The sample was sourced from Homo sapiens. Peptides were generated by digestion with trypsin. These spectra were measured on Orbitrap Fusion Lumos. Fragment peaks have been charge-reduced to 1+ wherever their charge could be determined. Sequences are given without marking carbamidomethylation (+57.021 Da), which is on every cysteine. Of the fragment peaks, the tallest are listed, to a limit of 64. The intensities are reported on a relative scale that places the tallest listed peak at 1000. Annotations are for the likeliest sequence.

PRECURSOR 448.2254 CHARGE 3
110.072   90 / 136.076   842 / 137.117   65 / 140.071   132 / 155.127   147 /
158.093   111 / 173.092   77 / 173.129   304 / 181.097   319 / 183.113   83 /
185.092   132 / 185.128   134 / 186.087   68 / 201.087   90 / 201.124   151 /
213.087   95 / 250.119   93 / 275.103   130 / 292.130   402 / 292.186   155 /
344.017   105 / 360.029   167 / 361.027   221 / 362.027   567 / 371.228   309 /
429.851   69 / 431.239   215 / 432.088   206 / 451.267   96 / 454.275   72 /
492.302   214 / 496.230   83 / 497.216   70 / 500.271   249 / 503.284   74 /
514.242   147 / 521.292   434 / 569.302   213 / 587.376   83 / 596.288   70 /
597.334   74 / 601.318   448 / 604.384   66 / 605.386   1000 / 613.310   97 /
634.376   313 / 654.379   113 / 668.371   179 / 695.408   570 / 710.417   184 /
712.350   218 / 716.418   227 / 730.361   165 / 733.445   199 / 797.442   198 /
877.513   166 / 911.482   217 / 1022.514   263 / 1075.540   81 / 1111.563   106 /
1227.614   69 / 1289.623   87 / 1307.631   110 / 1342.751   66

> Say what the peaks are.
601.318: y5, 371.228: y3, 500.271: y4, 712.350: y6-H2O, 730.361: y6, 514.242: b4, 185.128: y1, 613.310: b5, 110.072: imm H, 496.230: b4-H2O, 497.216: b4-NH3, 596.288: b5-NH3

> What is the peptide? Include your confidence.
1. QHTFVETESVR[Label:13C(6)15N(4)] (confident)

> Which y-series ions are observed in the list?
y1, y3, y4, y5 and y6.

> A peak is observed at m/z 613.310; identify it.
The signal at m/z 613.310 corresponds to b5, namely the first 5 residues (QHTFV), charge 1+.

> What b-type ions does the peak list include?
b4 and b5.